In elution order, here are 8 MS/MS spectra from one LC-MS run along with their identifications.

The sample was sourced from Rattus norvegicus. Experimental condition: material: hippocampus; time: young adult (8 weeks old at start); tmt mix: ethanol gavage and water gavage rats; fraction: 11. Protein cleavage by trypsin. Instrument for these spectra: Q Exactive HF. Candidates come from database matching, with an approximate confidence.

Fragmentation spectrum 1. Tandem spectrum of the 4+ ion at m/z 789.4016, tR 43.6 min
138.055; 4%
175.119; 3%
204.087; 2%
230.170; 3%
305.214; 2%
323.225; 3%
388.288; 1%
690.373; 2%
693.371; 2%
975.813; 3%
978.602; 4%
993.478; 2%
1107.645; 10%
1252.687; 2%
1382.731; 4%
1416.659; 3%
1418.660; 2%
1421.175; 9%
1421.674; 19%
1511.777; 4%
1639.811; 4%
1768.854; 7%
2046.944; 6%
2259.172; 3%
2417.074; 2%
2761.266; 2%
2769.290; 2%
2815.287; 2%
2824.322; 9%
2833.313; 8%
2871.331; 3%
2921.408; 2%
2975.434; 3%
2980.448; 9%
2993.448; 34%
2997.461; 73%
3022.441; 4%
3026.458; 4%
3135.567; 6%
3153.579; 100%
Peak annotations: 175.119 -> y_1 +R, 978.602 -> y_6, 1107.645 -> y_7 +E, 693.371 -> y_9^2 +YD, 1382.731 -> b_6, 1511.777 -> b_7 +E, 2980.448 -> b_17, 2417.074 -> b_15-H2O, 305.214 -> tag ion
Putative peptide: (tmtpro)-K(tmtpro)EEEEEEEEYDEGSNLK(tmtpro)R - good

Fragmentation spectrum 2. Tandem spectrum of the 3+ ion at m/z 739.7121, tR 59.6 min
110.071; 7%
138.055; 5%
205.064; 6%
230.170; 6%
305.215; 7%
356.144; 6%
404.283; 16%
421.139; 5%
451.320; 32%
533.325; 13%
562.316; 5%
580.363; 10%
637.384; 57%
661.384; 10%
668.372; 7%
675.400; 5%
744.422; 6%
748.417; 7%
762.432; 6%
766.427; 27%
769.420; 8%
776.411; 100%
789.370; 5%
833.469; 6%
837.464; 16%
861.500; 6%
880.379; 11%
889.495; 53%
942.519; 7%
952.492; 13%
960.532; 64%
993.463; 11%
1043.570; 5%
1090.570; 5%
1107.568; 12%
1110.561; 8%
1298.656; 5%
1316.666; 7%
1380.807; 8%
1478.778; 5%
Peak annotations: 451.320 -> y_1 +K(tmtpro), 580.363 -> y_2 +E, 637.384 -> y_3 +G, 766.427 -> y_4 +E, 837.464 -> y_5 +A, 952.492 -> y_6 +D, 1110.561 -> y_8 +GT, 404.283 -> b_1 +(tmtpro)-V, 533.325 -> b_2 +E, 661.384 -> b_3 +Q, 776.411 -> b_4 +D, 889.495 -> b_5 +L, 960.532 -> b_6 +A, 1107.568 -> b_7 +M(ox), 748.417 -> y_4-H2O, 942.519 -> b_6-H2O, 1043.570 -> b_7-CH4SO, 1316.666 -> b_10-CH4SO, 861.500 -> a_5, 205.064 -> internal M(ox)G, 421.139 -> internal M(ox)GTD, 305.215 -> tag ion
Putative peptide: (tmtpro)-VEQDLAM(ox)GTDAEGEK(tmtpro) - firm
Likely interfering peptide: (tmtpro)-DQDGC(cam)LPEEVTGC(cam)K(tmtpro) [z=3] - 668.372 -> y_3, 769.420 -> y_4, 880.379 -> b_5, 993.463 -> b_6

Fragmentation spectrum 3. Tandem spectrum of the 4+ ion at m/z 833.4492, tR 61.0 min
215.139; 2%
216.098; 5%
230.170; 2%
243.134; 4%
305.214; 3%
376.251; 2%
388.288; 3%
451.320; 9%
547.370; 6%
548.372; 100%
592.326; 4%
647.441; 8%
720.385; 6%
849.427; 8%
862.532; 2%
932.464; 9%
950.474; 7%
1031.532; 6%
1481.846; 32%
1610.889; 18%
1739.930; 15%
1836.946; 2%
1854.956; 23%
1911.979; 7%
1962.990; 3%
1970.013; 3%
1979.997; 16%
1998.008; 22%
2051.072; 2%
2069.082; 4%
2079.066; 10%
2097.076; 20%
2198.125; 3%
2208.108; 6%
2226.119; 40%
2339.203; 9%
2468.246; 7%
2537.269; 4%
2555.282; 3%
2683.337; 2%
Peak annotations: 451.320 -> y_1 +K(tmtpro), 548.372 -> y_2 +P, 647.441 -> y_3 +V, 862.532 -> y_5 +SQ, 376.251 -> b_1 +(tmtpro)-A, 592.326 -> b_3 +SE, 720.385 -> b_4 +Q, 849.427 -> b_5 +E, 950.474 -> b_6 +T, 1481.846 -> b_8 +VK(tmtpro), 1610.889 -> b_9 +E, 1739.930 -> b_10 +E, 1854.956 -> b_11 +D, 1911.979 -> b_12 +G, 932.464 -> b_6-H2O, 1031.532 -> b_7-H2O, 1836.946 -> b_11-H2O, 215.139 -> internal EL-CO, 216.098 -> internal SQ, 243.134 -> internal EL, 305.214 -> tag ion
Putative peptide: (tmtpro)-ASEQETVK(tmtpro)EEDGSVELESQVPK(tmtpro) - firm

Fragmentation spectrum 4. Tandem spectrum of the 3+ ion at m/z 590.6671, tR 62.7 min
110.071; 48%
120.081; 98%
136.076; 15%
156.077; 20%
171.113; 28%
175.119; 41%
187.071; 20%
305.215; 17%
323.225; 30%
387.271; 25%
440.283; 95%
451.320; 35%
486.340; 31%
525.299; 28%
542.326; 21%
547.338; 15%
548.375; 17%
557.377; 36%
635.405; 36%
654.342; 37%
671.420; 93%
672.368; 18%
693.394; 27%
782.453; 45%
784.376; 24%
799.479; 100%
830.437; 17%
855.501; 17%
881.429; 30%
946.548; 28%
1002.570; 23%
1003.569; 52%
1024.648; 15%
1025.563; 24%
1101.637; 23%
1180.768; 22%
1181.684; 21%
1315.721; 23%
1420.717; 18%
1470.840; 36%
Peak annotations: 175.119 -> y_1 +R, 387.271 -> y_3 +LV, 486.340 -> y_4 +V, 557.377 -> y_5 +A, 671.420 -> y_6 +N, 799.479 -> y_7 +Q, 946.548 -> y_8 +F, 1003.569 -> y_9 +G, 782.453 -> y_7-NH3, 171.113 -> internal AV, 187.071 -> internal GE, 120.081 -> immonium F, 136.076 -> immonium Y, 305.215 -> tag ion
Putative peptide: (tmtpro)-LGEYGFQNAVLVR - firm

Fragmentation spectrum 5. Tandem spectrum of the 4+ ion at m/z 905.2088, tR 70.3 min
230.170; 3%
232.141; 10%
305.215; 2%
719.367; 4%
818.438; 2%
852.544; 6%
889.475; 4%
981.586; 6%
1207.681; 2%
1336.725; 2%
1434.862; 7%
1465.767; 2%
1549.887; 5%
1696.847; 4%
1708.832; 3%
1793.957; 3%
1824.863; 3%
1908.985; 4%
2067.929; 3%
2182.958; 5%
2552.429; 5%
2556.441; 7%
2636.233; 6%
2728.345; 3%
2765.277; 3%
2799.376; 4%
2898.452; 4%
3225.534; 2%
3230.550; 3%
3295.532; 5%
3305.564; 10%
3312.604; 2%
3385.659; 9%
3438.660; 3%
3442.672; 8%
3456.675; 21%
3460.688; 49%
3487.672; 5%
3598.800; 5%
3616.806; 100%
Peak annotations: 232.141 -> y_2 +GR, 719.367 -> y_7, 818.438 -> y_8 +V, 889.475 -> y_9 +A, 1434.862 -> y_11 +LK(tmtpro), 1549.887 -> y_12 +D, 1793.957 -> y_14 +ED, 1908.985 -> y_15 +D, 852.544 -> b_2 +(tmtpro)-K(tmtpro)D, 981.586 -> b_3 +E, 1207.681 -> b_5 +PE, 1336.725 -> b_6 +E, 1465.767 -> b_7 +E, 1824.863 -> b_10 +EDD, 305.215 -> tag ion
Putative peptide: (tmtpro)-K(tmtpro)DEPEEEEDDEDDLK(tmtpro)AVATSLDGR - firm

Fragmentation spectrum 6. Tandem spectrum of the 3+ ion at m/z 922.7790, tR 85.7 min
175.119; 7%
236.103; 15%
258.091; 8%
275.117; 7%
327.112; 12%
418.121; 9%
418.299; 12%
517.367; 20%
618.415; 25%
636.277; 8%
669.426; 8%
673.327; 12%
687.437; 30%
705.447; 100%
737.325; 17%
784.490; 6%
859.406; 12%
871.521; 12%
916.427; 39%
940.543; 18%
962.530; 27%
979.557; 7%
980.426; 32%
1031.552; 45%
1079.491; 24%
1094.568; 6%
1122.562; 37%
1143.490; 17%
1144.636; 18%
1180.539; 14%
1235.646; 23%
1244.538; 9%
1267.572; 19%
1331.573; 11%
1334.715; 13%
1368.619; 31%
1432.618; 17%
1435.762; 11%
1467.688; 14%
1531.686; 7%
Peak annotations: 175.119 -> y_1 +R, 636.277 -> y_5, 737.325 -> y_6 +T, 980.426 -> y_8 +GW, 1143.490 -> y_9 +Y, 1244.538 -> y_10 +T, 1331.573 -> y_11 +S, 1432.618 -> y_12 +T, 1531.686 -> y_13 +V, 418.299 -> b_1 +(tmtpro)-L, 517.367 -> b_2 +V, 618.415 -> b_3 +T, 705.447 -> b_4 +S, 962.530 -> b_6 +PC(cam), 1122.562 -> b_7 +C(cam), 1235.646 -> b_8 +I, 1334.715 -> b_9 +V, 1435.762 -> b_10 +T, 673.327 -> y_6-CH4SO, 859.406 -> y_7-CH4SO, 916.427 -> y_8-CH4SO, 1079.491 -> y_9-CH4SO, 1180.539 -> y_10-CH4SO, 1267.572 -> y_11-CH4SO, 1368.619 -> y_12-CH4SO, 1467.688 -> y_13-CH4SO, 687.437 -> b_4-H2O, 784.490 -> b_5-H2O, 1094.568 -> a_7, 258.091 -> internal PC(cam), 418.121 -> internal PC(cam)C(cam)
Putative peptide: (tmtpro)-LVTSPC(cam)C(cam)IVTSTYGWTANM(ox)ER - firm

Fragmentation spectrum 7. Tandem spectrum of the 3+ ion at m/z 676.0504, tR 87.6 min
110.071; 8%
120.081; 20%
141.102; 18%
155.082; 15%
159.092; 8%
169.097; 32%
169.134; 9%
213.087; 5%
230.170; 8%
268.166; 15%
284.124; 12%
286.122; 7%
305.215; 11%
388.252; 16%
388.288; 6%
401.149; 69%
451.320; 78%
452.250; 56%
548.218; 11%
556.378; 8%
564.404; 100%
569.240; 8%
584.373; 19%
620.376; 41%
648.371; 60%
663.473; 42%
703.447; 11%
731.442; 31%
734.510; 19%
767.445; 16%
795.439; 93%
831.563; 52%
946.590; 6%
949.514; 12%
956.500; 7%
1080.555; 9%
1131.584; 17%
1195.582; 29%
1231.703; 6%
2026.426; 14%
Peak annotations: 451.320 -> y_1 +K(tmtpro), 564.404 -> y_2 +L, 663.473 -> y_3 +V, 734.510 -> y_4 +A, 831.563 -> y_5 +P, 946.590 -> y_6 +D, 1231.703 -> y_9 +PGM, 452.250 -> b_1 +(tmtpro)-M(ox), 648.371 -> b_3 +PV, 795.439 -> b_4 +F, 949.514 -> b_6 +PG, 1080.555 -> b_7 +M, 1195.582 -> b_8 +D, 584.373 -> b_3-CH4SO, 731.442 -> b_4-CH4SO, 1131.584 -> b_8-CH4SO, 620.376 -> a_3, 767.445 -> a_4, 141.102 -> internal PA-CO, 155.082 -> internal PG, 169.097 -> internal PA, 213.087 -> internal DP, 268.166 -> internal PAV, 284.124 -> internal DPA, 286.122 -> internal PGM, 401.149 -> internal PGMD, 569.240 -> internal PGMDPA, 120.081 -> immonium F, 305.215 -> tag ion
Putative peptide: (tmtpro)-M(ox)PVFPGMDPAVLK(tmtpro) - firm

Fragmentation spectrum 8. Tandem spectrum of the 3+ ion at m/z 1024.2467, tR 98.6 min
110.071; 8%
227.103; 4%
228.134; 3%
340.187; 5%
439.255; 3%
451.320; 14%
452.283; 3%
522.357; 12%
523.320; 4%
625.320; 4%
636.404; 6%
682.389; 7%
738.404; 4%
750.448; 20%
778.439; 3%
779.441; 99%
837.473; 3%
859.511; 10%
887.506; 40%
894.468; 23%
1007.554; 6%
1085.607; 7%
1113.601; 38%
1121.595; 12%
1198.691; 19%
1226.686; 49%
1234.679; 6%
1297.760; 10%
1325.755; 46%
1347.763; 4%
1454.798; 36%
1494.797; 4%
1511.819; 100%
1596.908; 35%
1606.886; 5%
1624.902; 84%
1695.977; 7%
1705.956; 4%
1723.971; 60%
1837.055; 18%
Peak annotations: 451.320 -> y_1 +K(tmtpro), 522.357 -> y_2 +A, 682.389 -> y_3 +C(cam), 779.441 -> y_4 +P, 894.468 -> y_5 +D, 1007.554 -> y_6 +I, 1121.595 -> y_7 +N, 1234.679 -> y_8 +I, 1347.763 -> y_9 +L, 452.283 -> b_1 +(tmtpro)-F, 523.320 -> b_2 +A, 636.404 -> b_3 +L, 750.448 -> b_4 +N, 887.506 -> b_5 +H, 1113.601 -> b_7 +PE, 1226.686 -> b_8 +L, 1325.755 -> b_9 +V, 1454.798 -> b_10 +E, 1511.819 -> b_11 +G, 1624.902 -> b_12 +L, 1723.971 -> b_13 +V, 1837.055 -> b_14 +L, 1494.797 -> b_11-NH3, 1606.886 -> b_12-H2O, 1705.956 -> b_13-H2O, 859.511 -> a_5, 1085.607 -> a_7, 1198.691 -> a_8, 1297.760 -> a_9, 1596.908 -> a_12, 1695.977 -> a_13, 227.103 -> internal PE, 228.134 -> internal LN, 340.187 -> internal PEL, 439.255 -> internal PELV, 625.320 -> internal PELVEG, 110.071 -> immonium H
Putative peptide: (tmtpro)-FALNHPELVEGLVLINIDPC(cam)AK(tmtpro) - firm